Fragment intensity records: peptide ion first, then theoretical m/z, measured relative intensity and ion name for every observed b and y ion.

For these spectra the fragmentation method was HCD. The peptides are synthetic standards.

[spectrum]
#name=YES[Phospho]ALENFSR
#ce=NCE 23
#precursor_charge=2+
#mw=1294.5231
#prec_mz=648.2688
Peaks
> 175.119 0.13 <y1>
> 262.151 0.21 <y2>
> 293.113 0.78 <b2>
> 409.219 0.21 <y3>
> 460.112 0.21 <b3>
> 523.262 0.48 <y4>
> 531.149 0.06 <b4>
> 566.737 0.15 <y9^2>
> 644.233 0.11 <b5>
> 652.305 1.00 <y5>
> 765.389 0.59 <y6>
> 773.275 0.07 <b6>
> 836.426 0.28 <y7>
> 887.318 0.06 <b7>
> 1003.424 0.89 <y8>
> 1132.467 0.06 <y9>

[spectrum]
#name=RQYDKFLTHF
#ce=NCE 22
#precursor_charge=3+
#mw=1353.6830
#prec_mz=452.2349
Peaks
> 166.086 0.80 <y1>
> 285.167 0.10 <b2>
> 303.145 0.22 <y2>
> 332.676 0.44 <y5^2>
> 346.180 0.09 <b5^2>
> 396.724 0.38 <y6^2>
> 404.193 0.30 <y3>
> 419.714 0.41 <b6^2>
> 448.230 0.20 <b3>
> 454.237 0.04 <y7^2>
> 476.256 0.12 <b7^2>
> 517.277 0.53 <y4>
> 526.780 0.16 <b8^2>
> 563.257 0.75 <b4>
> 595.309 1.00 <b9^2>
> 664.345 0.55 <y5>
> 691.352 0.40 <b5>
> 792.440 0.04 <y6>

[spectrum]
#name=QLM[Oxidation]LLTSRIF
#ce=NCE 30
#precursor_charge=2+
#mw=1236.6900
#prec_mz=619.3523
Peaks
> 166.086 0.27 <y1>
> 242.150 0.23 <b2>
> 279.170 0.03 <y2>
> 389.185 0.14 <b3>
> 435.271 0.07 <y3>
> 480.271 0.03 <b8^2>
> 498.781 0.03 <y8^2>
> 502.269 0.04 <b4>
> 522.303 0.25 <y4>
> 536.813 0.06 <b9^2>
> 623.351 1.00 <y5>
> 736.435 0.63 <y6>
> 849.519 0.54 <y7>
> 996.555 0.34 <y8>

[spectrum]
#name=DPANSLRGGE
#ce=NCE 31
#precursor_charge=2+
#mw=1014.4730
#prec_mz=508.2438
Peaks
> 148.060 0.08 <y1>
> 205.082 0.06 <y2>
> 213.087 0.59 <b2>
> 262.103 0.05 <y3>
> 284.124 0.44 <b3>
> 398.167 0.13 <b4>
> 418.204 0.20 <y4>
> 434.717 0.05 <b9^2>
> 450.730 0.60 <y9^2>
> 531.289 0.30 <y5>
> 618.321 0.66 <y6>
> 732.363 1.00 <y7>
> 803.401 0.88 <y8>

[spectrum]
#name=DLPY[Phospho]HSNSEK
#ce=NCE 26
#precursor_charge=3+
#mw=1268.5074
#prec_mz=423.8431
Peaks
> 147.113 0.04 <y1>
> 229.118 0.04 <b2>
> 276.155 0.01 <y2>
> 363.187 0.01 <y3>
> 472.679 0.06 <y7^2>
> 521.206 1.00 <y8^2>
> 564.262 0.02 <y5>
> 701.321 0.05 <y6>
> 944.351 0.01 <y7>

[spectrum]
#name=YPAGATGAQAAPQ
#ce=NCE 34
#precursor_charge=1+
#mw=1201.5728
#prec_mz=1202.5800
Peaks
> 147.076 0.09 <y1>
> 244.129 1.00 <y2>
> 261.123 0.17 <b2>
> 315.166 0.14 <y3>
> 332.160 0.12 <b3>
> 389.182 0.14 <b4>
> 460.219 0.29 <b5>
> 561.267 0.16 <b6>
> 618.288 0.17 <b7>
> 689.325 0.25 <b8>
> 817.384 0.25 <b9>
> 888.421 0.20 <b10>
> 959.458 0.11 <b11>
> 1039.517 0.01 <y12>